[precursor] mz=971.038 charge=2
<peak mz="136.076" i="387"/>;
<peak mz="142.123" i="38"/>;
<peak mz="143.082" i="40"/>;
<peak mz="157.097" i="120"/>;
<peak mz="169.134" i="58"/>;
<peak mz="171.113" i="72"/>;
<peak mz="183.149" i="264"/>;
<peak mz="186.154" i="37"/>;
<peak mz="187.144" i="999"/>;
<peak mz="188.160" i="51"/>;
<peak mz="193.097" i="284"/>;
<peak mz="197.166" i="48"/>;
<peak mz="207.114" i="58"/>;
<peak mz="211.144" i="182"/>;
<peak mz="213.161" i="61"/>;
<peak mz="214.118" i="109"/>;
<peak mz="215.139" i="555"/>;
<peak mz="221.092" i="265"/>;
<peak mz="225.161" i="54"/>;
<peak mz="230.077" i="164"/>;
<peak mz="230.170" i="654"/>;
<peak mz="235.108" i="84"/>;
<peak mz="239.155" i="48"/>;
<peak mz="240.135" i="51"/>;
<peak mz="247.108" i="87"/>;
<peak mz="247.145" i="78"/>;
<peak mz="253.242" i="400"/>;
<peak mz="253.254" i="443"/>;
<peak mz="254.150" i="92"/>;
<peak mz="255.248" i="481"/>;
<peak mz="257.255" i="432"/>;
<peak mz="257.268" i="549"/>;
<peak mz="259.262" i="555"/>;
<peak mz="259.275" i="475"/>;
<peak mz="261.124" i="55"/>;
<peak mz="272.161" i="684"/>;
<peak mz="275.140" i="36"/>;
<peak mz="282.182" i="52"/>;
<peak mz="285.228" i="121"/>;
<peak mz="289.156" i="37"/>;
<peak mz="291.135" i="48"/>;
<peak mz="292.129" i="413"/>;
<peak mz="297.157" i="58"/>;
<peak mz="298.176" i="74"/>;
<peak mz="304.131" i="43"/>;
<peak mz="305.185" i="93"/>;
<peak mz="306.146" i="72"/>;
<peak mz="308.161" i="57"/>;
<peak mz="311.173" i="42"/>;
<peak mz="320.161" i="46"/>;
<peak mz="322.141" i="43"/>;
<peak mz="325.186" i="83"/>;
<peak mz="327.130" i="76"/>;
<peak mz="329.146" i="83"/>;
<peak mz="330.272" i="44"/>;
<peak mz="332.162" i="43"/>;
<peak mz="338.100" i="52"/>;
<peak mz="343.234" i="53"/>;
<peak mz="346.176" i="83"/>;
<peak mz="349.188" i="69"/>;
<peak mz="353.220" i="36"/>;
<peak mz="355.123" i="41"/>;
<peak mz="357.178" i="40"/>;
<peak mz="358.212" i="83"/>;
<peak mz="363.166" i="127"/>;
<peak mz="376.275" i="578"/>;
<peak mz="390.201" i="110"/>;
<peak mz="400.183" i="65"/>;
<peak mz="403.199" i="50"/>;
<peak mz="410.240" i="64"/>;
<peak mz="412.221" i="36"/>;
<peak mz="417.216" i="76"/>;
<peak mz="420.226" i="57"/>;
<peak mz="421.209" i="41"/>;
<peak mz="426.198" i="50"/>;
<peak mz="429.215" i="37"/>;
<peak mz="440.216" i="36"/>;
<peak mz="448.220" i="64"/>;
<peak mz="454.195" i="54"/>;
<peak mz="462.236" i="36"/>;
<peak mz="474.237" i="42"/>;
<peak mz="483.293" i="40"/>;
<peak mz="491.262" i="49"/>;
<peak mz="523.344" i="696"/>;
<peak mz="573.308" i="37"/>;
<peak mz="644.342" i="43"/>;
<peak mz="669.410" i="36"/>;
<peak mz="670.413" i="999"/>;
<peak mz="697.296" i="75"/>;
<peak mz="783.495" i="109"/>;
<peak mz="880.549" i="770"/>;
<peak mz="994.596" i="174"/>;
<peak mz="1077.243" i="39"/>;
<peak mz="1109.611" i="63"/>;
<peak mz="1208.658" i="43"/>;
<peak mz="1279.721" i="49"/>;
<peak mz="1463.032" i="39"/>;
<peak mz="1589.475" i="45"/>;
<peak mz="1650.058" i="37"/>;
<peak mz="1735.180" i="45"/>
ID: TLGVGYAAVDNPIFFK[TMT6plex]
How sure: secure, 99%
Modified residues: a TMT 6/10/11-plex tag on K16
Formula: C90[13C]4H142N19[15N]O24
Bonds covered: 10 of 15
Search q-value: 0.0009
Observed mass: 1940.061 Da
Residues whose order the peaks leave open: T1-L2, V4-A7, A8-V9
Marked peaks:
| m/z | ion |
|---|---|
| 376.28 | y1 |
| 523.34 | y2 |
| 670.41 | y3 |
| 783.50 | y4 |
| 880.55 | y5 |
| 994.60 | y6 |
| 1109.61 | y7 |
| 1279.72 | y9 |
| 215.14 | b2 |
| 272.16 | b3 |
| 254.15 | b3-H2O |
| 353.22 | b4-H2O |
| 410.24 | b5-H2O |
| 573.31 | b6-H2O |
| 644.34 | b7-H2O |
| 187.14 | a2 |
| 214.12 | internal-GVG |
| 292.13 | internal-GYA |
| 306.15 | internal-YAA |
| 320.16 | internal-VGY |
| 325.19 | internal-NPI |
| 327.13 | internal-DNP |
| 329.15 | internal-VDN |
| 357.18 | internal-AAVD |
| 358.21 | internal-PIF |
| 363.17 | internal-GYAA |
| 400.18 | internal-AVDN |
| 426.20 | internal-VDNP |
| 440.22 | internal-DNPI |
| 136.08 | immonium Y |
| 230.17 | cleaved tag |

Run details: The sample under study is from Mytilus galloprovincialis. Recorded for this sample: material: oocytes; multiplexed conditions: seawater control, DMSO 1.5 M, ethylene glycol 1.5 M, each cryoprotectant with flash freezing or monitored slow freezing; fraction: 5. The proteins were cleaved with trypsin. Acquired on LTQ Orbitrap Elite.